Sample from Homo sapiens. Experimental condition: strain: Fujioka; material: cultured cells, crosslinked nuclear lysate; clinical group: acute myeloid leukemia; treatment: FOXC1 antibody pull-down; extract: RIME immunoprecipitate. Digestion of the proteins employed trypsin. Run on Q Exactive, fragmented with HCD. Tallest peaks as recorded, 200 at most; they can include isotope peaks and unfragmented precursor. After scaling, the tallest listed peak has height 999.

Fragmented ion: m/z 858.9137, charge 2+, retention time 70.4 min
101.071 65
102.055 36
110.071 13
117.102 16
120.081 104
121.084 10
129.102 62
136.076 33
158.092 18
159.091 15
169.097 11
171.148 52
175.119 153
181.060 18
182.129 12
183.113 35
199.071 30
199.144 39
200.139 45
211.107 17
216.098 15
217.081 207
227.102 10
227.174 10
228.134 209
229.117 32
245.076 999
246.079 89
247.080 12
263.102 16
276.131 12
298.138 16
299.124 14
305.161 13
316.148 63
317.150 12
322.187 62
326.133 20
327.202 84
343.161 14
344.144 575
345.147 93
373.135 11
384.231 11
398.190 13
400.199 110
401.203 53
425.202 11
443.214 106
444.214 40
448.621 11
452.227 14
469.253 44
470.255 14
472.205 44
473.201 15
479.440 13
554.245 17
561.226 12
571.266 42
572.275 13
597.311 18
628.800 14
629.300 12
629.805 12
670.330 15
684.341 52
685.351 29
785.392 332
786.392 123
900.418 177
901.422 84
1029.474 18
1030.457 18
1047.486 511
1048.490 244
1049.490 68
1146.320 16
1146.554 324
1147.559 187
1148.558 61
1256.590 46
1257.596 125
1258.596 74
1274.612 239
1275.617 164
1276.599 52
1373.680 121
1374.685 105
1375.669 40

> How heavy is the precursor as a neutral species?
Neutral mass: 1715.813 Da; formula: (m/z − 1.00728) × 2.

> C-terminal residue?
That is arginine (R).

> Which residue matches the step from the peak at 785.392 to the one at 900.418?
The gap comes to 115.026. The residue that fits is aspartate (D), residue mass 115.027.

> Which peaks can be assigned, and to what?
175.119 is y1; 322.187 is y2; 469.253 is y3; 597.311 is y4; 684.341 is y5; 785.392 is y6; 900.418 is y7; 1047.486 is y8; 1146.554 is y9; 1274.612 is y10; 1373.680 is y11; 245.076 is b2; 344.144 is b3; 443.214 is b4; 571.266 is b5; 158.092 is y1-NH3; 305.161 is y2-NH3; 452.227 is y3-NH3; 1029.474 is y8-H2O; 1030.457 is y8-NH3; 1256.590 is y10-H2O; 1257.596 is y10-NH3; 628.800 is y10-H2O 2+; 326.133 is b3-H2O; 425.202 is b4-H2O; 554.245 is b5-NH3; 217.081 is a2; 316.148 is a3; 171.148 is int(VV-CO); 199.144 is int(VV); 200.139 is int(VQ-CO); 211.107 is int(EV-H2O); 216.098 is int(SQ); 228.134 is int(VQ); 229.117 is int(EV); 263.102 is int(FD); 276.131 is int(QF); 327.202 is int(VVQ); 101.071 is immonium Q; 102.055 is immonium E; 120.081 is immonium F; 121.084 is immonium F isotope; 246.079 is b2 isotope; 247.080 is b2 2nd isotope; 317.150 is a3 isotope; 345.147 is b3 isotope; 444.214 is b4 isotope; 470.255 is y3 isotope; 629.300 is y10-H2O 2+ isotope; 629.805 is y10-H2O 2+ 2nd isotope; 685.351 is y5 isotope; 786.392 is y6 isotope; 901.422 is y7 isotope; 1048.490 is y8 isotope; 1049.490 is y8 2nd isotope; 1147.559 is y9 isotope; 1148.558 is y9 2nd isotope; 1258.596 is y10-NH3 isotope; 1275.617 is y10 isotope; 1374.685 is y11 isotope

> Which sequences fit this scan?
DEVVQVFDTSQFFR
Match confidence: high, 99%